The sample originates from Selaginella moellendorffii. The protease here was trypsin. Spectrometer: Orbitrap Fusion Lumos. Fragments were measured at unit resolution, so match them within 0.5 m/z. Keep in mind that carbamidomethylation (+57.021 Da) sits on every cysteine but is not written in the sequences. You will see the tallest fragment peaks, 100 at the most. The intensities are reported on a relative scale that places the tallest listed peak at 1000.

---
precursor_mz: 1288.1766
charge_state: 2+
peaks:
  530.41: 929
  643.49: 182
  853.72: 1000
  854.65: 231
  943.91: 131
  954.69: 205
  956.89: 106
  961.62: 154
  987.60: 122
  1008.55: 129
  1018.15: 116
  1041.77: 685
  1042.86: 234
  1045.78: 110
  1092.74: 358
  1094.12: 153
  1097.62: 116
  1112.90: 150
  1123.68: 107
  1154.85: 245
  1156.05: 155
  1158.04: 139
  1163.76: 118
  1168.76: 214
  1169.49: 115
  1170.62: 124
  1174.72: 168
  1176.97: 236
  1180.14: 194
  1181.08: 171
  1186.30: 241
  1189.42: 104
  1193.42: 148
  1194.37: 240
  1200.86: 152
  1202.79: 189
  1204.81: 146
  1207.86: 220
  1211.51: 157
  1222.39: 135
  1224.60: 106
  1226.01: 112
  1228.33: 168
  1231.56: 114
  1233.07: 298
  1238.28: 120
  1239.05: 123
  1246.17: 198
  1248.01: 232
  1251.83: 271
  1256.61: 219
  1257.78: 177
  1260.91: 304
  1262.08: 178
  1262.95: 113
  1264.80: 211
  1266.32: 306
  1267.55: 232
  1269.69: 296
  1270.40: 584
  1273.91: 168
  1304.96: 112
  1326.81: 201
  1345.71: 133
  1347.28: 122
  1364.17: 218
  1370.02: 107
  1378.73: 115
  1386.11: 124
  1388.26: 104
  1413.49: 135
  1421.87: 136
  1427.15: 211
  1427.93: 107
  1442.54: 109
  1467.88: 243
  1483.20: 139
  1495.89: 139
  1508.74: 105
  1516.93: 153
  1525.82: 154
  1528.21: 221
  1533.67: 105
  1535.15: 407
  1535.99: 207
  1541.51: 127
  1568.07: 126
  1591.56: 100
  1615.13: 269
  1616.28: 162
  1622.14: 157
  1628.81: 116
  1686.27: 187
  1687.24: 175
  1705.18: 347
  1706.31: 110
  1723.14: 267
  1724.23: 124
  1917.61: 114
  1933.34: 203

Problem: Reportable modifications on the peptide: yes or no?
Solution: None to report.

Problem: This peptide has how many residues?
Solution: A total of 27 residues.

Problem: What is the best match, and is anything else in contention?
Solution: TSPLIFGSSASTGSGAISTPIIPNSGR, 99%

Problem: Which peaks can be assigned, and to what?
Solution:
| m/z | ion |
|---|---|
| 530.41 | y(5) |
| 643.49 | y(6) |
| 853.72 | y(8) |
| 954.69 | y(9) |
| 1041.77 | y(10) |
| 1154.85 | y(11) |
| 1226.01 | y(12) |
| 1370.02 | y(14) |
| 1427.15 | y(15) |
| 1528.21 | y(16) |
| 1615.13 | y(17) |
| 1686.27 | y(18) |
| 1194.37 | y(25)++ |
| 961.62 | b(10) |
| 1421.87 | b(16) |
| 1535.15 | b(17) |
| 1622.14 | b(18) |
| 1723.14 | b(19) |
| 1933.34 | b(21) |
| 1207.86 | y(12)-H2O |
| 1516.93 | b(17)-H2O |
| 1705.18 | b(19)-H2O |
| 854.65 | y(8) isotope |
| 1042.86 | y(10) isotope |
| 1156.05 | y(11) isotope |
| 1535.99 | b(17) isotope |
| 1616.28 | y(17) isotope |
| 1687.24 | y(18) isotope |
| 1706.31 | b(19)-H2O isotope |
| 1724.23 | b(19) isotope |

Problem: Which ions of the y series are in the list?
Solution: y5, y6, y8, y9, y10, y11, y12, y14, y15, y16, y17, y18 and y25.

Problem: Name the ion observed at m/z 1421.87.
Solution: Ion b(16) is the peak at m/z 1421.87: the first 16 residues (TSPLIFGSSASTGSGA), charge 1+.